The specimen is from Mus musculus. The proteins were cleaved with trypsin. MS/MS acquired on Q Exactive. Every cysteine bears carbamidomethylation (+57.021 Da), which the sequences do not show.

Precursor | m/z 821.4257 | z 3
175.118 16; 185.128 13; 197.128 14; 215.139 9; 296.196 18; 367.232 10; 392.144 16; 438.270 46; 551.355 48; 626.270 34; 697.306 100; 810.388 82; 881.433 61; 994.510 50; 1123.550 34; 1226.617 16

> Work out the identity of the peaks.
175.12 = y1; 626.27 = y4; 697.31 = y5; 810.39 = y6; 881.43 = y7; 994.51 = y8; 1123.55 = y9; 197.13 = b2; 296.20 = b3; 367.23 = b4; 438.27 = b5; 551.36 = b6; 1226.62 = b14; 185.13 = internal AI

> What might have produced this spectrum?
1. PVVAAISGSCLGGGLELAIACQYR | very strong, 99%

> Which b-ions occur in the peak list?
b2, b3, b4, b5, b6 and b14.